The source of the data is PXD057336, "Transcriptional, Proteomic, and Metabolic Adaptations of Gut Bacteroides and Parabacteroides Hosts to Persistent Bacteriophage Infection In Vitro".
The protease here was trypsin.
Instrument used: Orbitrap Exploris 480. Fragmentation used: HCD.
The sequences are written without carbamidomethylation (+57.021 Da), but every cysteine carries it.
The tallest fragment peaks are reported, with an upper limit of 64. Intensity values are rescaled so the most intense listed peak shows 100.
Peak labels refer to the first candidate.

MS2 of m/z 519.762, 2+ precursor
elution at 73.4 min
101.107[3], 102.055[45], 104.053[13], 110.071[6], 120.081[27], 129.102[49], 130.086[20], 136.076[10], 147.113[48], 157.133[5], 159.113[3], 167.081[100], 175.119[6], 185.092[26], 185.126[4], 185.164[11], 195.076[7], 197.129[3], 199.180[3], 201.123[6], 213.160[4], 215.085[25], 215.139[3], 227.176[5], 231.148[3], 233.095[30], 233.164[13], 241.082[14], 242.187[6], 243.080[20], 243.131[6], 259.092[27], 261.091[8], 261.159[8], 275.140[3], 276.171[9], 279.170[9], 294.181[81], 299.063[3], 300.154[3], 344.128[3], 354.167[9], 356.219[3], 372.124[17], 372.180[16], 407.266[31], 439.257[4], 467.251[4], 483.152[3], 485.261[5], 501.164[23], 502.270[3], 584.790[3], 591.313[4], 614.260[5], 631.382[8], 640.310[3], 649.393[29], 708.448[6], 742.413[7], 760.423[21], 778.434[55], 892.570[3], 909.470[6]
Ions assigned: {"y(1)": 147.11, "y(2)": 294.18, "y(3)": 407.27, "y(5)": 649.39, "y(6)": 778.43, "y(7)": 909.47, "b(2)": 261.09, "y(1)-18": 129.10, "y(1)-17": 130.09, "y(2)-18": 276.17, "y(5)-18": 631.38, "y(6)-18": 760.42, "b(2)-18": 243.08, "b(3)-18": 372.12, "b(4)-18": 501.16, "a(1)": 102.06, "a(2)": 233.10, "internal LI-28": 199.18, "internal LI": 227.18, "internal IF-28": 233.16, "internal EE-18": 241.08, "internal EE": 259.09, "internal IF": 261.16, "internal ELI": 356.22, "internal EELI": 485.26, "immonium K": 101.11, "immonium M": 104.05, "immonium F": 120.08}
Ranking:
1. EMEELIFK: 0.99
Modified residues: none | Calculated monoisotopic mass: 1037.5103 Da | Protein's organism: Bacteroides intestinalis | Order not fixed by the main ion series: E4-L5